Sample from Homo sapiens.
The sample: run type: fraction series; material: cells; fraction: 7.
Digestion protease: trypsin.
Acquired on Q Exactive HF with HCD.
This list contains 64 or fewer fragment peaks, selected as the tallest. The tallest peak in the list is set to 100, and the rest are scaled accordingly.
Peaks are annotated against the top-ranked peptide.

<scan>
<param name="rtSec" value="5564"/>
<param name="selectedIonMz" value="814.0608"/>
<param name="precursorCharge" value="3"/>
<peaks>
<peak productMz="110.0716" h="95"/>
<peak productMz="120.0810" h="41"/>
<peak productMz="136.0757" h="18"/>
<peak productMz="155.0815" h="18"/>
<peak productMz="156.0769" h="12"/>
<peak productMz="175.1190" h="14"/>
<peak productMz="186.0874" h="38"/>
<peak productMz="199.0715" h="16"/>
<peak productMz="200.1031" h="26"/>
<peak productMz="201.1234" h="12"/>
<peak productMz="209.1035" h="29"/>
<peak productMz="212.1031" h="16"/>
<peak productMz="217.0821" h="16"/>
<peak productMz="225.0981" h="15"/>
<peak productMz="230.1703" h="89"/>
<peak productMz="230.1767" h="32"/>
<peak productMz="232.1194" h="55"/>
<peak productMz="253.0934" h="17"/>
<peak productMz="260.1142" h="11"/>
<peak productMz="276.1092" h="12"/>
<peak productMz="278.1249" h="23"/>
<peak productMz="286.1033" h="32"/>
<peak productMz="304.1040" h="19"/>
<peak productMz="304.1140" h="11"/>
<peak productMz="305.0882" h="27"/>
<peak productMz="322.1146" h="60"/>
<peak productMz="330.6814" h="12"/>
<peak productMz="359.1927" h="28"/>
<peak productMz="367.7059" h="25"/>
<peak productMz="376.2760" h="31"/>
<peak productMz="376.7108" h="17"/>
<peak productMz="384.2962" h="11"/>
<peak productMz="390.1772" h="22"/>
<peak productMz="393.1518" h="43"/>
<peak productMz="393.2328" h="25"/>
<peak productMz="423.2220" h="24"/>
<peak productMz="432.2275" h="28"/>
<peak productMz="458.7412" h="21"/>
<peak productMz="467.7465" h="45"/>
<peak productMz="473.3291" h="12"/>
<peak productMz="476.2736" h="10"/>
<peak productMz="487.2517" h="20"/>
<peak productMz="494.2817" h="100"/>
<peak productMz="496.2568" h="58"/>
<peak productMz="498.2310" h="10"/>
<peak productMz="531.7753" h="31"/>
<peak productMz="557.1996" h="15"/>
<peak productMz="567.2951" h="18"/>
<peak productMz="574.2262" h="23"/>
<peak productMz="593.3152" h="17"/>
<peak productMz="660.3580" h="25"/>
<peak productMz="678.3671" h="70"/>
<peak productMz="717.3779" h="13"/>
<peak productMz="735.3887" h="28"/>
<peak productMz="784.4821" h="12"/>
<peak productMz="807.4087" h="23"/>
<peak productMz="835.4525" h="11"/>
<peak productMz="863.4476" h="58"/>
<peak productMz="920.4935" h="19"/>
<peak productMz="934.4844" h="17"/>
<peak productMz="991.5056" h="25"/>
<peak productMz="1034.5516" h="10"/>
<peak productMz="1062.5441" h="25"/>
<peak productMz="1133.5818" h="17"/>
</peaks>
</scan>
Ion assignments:
| m/z | ion |
|---|---|
| 110.0716 | imm H |
| 120.0810 | imm F |
| 136.0757 | imm Y |
| 200.1031 | internal AGA |
| 230.1703 | tag ion |
| 286.1033 | internal SES-H2O |
| 304.1040 | internal SN[Ammonia-loss]H-H2O |
| 304.1140 | internal SES |
| 322.1146 | internal SN[Ammonia-loss]H |
| 390.1772 | y3+ |
| 393.1518 | internal SN[Ammonia-loss]HA |
| 393.2328 | b1+ |
| 476.2736 | b2-H2O+ |
| 494.2817 | b2+ |
| 498.2310 | internal PSGQAG |
| 557.1996 | y5-NH3+ |
| 574.2262 | y5+ |
| 660.3580 | b4-H2O+ |
| 678.3671 | b4+ |
| 717.3779 | b5-H2O+ |
| 735.3887 | b5+ |
| 835.4525 | a6+ |
| 863.4476 | b6+ |
| 934.4844 | b7+ |
| 991.5056 | b8+ |
| 1034.5516 | a9+ |
| 1062.5441 | b9+ |
| 1133.5818 | b10+ |
Hits: {"[TMT6plex]-YTPSGQAGAAASESLFVSN[Ammonia-loss]HAY": "more likely than not, 70%", "another sequence or form": "less likely, 30%"}